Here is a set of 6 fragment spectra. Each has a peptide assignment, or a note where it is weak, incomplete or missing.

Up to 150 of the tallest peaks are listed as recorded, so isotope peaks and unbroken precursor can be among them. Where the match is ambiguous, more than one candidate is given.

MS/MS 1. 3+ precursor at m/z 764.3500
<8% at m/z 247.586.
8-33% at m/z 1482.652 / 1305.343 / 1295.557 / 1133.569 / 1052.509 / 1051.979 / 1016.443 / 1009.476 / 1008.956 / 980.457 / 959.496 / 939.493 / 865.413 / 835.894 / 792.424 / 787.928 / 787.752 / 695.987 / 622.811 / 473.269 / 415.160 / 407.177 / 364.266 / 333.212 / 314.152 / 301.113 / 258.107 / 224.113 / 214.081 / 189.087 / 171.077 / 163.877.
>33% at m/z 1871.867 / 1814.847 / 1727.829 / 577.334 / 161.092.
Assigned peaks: 333.212 = y3, 577.334 = y5, 792.424 = y7, 939.493 = y8, 1133.569 = y9, 835.894 = y13²⁺, 1727.829 = y14, 1814.847 = y15, 1871.867 = y16, 1051.979 = y19²⁺, 189.087 = b2, 622.811 = y10-NH3²⁺, 171.077 = b2-H2O, 258.107 = b3-H2O, 161.092 = a2
Peptide call: TSSGSGSGFFDQH(cam)FSQPFSVK
Confidence in the match: moderate, 70%

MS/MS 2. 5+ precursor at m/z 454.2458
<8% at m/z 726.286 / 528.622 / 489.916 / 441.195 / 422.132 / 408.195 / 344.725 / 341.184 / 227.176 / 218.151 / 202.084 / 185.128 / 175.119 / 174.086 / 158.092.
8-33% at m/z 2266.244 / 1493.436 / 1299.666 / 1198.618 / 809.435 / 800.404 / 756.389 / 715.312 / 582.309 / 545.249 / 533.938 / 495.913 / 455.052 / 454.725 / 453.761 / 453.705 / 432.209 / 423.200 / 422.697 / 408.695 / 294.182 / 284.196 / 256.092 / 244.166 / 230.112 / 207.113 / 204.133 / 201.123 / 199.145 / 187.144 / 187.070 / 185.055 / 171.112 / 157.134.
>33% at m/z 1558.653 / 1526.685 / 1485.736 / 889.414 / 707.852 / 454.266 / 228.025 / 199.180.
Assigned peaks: 756.389 = y7, 1198.618 = y11, 1299.666 = y12, 707.852 = y13²⁺, 1485.736 = y14, 495.913 = y14³⁺, 171.112 = b2, 284.196 = b3
Peptide call: GLLINSAIADTQAN(deam)KHSEGAKK
Confidence in the match: low, 50%
Next best: GLLINSAIADTQ(deam)ANKHSEGAKK [low, 40%]

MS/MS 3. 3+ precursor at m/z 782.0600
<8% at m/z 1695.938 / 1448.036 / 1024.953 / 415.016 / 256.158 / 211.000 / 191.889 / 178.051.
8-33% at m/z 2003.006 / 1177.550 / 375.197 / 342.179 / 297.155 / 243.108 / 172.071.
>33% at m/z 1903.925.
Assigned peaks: 375.197 = y4, 1177.550 = y12, 1903.925 = y19, 2003.006 = y20, 172.071 = b2, 243.108 = b3, 342.179 = b4
Peptide call: GNAVVPLTGSRN(deam)GAQGQVFDGGNK
Confidence in the match: high, 85%

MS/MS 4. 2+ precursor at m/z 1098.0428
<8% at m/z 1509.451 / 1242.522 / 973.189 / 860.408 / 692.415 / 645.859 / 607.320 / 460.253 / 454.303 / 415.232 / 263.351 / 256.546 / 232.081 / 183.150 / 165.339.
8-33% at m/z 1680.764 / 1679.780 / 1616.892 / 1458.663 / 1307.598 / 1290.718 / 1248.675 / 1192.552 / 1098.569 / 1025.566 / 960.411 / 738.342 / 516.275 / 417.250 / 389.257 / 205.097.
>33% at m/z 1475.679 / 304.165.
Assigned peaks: 516.275 = y5, 860.408 = y8, 1192.552 = y11, 1307.598 = y12, 1475.679 = y14, 738.342 = y14²⁺, 205.097 = b2, 304.165 = b3, 417.250 = b4, 1679.780 = b16, 1458.663 = y14-NH3, 389.257 = a4
Peptide call: GFVIVGFPAN(deam)NFASQEPGTNK
Confidence in the match: moderate, 80%
Next best: GFVIVGFPANN(deam)FASQEPGTNK [very low, 10%]

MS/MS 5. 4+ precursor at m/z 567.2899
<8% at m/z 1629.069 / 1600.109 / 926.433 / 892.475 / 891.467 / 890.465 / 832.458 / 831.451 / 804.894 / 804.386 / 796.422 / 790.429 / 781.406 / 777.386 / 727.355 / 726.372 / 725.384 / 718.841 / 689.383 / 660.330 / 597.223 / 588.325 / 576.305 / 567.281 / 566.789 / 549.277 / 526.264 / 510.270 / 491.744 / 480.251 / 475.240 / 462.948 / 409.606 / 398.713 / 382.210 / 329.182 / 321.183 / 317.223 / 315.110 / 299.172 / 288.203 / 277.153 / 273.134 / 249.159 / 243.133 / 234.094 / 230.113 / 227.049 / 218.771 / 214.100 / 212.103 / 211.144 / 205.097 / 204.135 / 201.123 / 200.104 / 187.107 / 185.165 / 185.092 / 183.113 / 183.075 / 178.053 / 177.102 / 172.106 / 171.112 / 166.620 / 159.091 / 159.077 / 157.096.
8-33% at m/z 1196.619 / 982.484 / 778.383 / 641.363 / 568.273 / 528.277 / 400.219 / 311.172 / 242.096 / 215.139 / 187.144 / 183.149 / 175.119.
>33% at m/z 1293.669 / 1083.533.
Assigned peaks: 175.119 = y1, 475.240 = y3, 588.325 = y4, 725.384 = y5, 796.422 = y6, 398.713 = y6²⁺, 982.484 = y8, 491.744 = y8²⁺, 1083.533 = y9, 1196.619 = y10, 1293.669 = y11, 727.355 = y12²⁺, 230.113 = b2, 329.182 = b3, 400.219 = b4, 528.277 = b5, 641.363 = b6, 718.841 = y12-NH3²⁺, 804.386 = y14-H2O²⁺, 212.103 = b2-H2O, 311.172 = b3-H2O, 382.210 = b4-H2O, 510.270 = b5-H2O, 159.077 = internal TG, 171.112 = internal VA, 183.113 = internal TV-H2O, 183.149 = internal PI-CO, 187.144 = internal IT-CO, 200.104 = internal AQ, 201.123 = internal TV, 211.144 = internal PI, 215.139 = internal IT, 249.159 = internal LY-CO, 277.153 = internal LY, 299.172 = internal VAQ, 804.894 = y14-H2O²⁺+i
Peptide call: (cam)-ATVAQIATC(cam)PITGEAHLYHR
Confidence in the match: moderate, 70%

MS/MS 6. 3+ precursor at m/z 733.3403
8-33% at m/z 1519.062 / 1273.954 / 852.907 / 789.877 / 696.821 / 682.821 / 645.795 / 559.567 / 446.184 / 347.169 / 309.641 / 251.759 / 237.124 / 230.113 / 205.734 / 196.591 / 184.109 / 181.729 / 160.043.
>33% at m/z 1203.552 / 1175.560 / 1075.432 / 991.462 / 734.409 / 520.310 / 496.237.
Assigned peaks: 991.462 = y8, 496.237 = y8²⁺, 1203.552 = y10, 645.795 = y11²⁺, 852.907 = y15²⁺, 230.113 = b3
Peptide call: AGTYTVDVTSPS(fo)PENC(cam)TSRK
Confidence in the match: very low, 25%
Next best: AGTYTVDVTS(fo)PSPENC(cam)TSRK [very low, 15%]

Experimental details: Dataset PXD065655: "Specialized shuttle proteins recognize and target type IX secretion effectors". Origin (species): Flavobacterium johnsoniae. The study asks which PorP/SprF-like shuttle proteins recognize Type B C-terminal domains (CTDs) of type IX secretion substrates in Flavobacterium johnsoniae. Strains producing sfGFP fused to various CTDs, or periplasmic sfGFP as a control, were cross-linked and anti-GFP pull-downs were analysed by label-free quantitative proteomics, with three biological replicates each injected three times. Proteolysis was carried out with trypsin. The peptides were measured on Q Exactive Plus. Where isotope peaks gave a fragment's charge, it was converted to its singly charged m/z.